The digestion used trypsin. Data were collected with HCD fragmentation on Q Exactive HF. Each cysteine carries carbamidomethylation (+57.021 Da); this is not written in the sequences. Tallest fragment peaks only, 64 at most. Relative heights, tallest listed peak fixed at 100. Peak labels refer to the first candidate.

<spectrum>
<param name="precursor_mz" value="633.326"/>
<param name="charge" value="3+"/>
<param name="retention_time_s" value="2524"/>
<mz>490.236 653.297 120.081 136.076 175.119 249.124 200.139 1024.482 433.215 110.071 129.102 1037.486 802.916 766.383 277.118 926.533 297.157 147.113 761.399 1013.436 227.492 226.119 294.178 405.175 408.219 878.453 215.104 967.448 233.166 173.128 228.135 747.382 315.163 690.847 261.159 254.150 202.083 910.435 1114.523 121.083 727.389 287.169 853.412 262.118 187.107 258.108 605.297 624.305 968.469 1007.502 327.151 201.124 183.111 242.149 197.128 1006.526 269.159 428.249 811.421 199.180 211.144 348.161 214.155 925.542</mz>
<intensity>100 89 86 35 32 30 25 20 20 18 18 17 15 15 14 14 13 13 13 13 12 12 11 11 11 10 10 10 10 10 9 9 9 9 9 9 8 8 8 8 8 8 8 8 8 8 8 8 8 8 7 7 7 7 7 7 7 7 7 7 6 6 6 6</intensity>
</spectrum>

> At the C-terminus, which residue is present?
Lysine (K).

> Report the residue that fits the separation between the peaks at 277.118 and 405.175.
The difference is 128.057, which corresponds to glutamine (Q), residue mass 128.059.

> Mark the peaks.
imm F: 120.081
imm F isotope: 121.083
y1-H2O: 129.102
y1: 147.113
a2: 249.124
y4++: 261.159
int. SAK-H2O: 269.159
b2: 277.118
int. SAK: 287.169
y2: 294.178
int. AKD: 315.163
b3: 405.175
y3: 408.219
b5: 605.297
y12++: 690.847
y13++: 747.382
y14-NH3++: 802.916
y14++: 811.421
y7: 878.453

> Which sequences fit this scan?
FEQLSESAKDELINFK (0.99)

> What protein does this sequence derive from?
Sorting nexin-5 (SNX5, Q3ZBM5), residues 350 to 365 (not unique: other genes encoding it, 1).